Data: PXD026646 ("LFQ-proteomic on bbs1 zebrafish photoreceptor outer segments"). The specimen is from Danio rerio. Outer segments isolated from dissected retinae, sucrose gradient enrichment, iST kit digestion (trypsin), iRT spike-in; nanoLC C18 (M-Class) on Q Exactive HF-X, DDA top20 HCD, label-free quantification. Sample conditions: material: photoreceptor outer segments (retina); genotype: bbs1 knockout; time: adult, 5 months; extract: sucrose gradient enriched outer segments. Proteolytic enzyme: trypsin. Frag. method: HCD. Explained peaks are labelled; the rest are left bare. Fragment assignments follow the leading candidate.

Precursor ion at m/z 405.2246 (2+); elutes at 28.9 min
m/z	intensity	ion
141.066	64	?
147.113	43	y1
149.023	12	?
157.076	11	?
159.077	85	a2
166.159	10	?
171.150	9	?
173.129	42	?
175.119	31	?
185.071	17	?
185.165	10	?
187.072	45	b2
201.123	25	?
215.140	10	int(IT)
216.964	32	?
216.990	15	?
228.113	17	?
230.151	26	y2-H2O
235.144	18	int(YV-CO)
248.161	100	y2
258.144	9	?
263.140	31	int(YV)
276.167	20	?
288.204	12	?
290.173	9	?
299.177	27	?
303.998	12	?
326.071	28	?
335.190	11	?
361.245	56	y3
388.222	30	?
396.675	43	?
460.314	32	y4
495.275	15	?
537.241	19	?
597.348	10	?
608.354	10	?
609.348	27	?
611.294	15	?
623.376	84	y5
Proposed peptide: GEYVITK
Chance of being right: 99%
Calculated mass: 808.4331 Da
Mass error: +1.9 ppm
Intensity explained: 47%
Protein's organism: Danio rerio
Neutral mass: 808.435 Da
Residues whose order the peaks leave open: G1-E2